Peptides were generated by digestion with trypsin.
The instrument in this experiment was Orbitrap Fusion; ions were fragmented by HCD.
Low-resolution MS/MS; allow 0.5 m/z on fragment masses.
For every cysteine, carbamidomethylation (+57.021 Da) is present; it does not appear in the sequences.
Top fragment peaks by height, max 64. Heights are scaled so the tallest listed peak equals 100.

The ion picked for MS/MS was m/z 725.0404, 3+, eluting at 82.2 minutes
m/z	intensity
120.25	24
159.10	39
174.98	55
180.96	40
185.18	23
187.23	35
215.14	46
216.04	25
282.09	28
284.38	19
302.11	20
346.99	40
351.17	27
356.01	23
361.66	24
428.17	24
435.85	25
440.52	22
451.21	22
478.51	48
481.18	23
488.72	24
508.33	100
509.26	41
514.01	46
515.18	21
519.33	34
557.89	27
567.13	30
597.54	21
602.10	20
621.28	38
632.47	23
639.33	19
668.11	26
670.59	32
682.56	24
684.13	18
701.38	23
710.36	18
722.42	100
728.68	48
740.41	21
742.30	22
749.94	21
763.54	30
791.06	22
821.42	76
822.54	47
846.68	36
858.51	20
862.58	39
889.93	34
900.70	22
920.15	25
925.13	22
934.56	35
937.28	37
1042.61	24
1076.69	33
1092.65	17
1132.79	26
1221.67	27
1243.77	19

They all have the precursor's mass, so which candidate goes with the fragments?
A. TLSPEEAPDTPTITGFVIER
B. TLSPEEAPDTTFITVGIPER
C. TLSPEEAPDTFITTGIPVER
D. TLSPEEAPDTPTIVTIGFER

Best fit: D
How many b and y ions match? 8 for A, 8 for B, 7 for C and 13 for D.

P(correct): 0.99
Interpreted peaks:
174.98 → y1
451.21 → y3
508.33 → y4
621.28 → y5
722.42 → y6
361.66 → y6++
821.42 → y7
934.56 → y8
1132.79 → y10
567.13 → y10++
215.14 → b2
302.11 → b3
557.89 → y10-H2O++
749.94 → y14-H2O++
639.33 → b6-H2O
710.36 → b7-H2O
1221.67 → b12-H2O
668.11 → b13-H2O++
187.23 → a2
120.25 → immonium F
509.26 → y4 13C
822.54 → y7 13C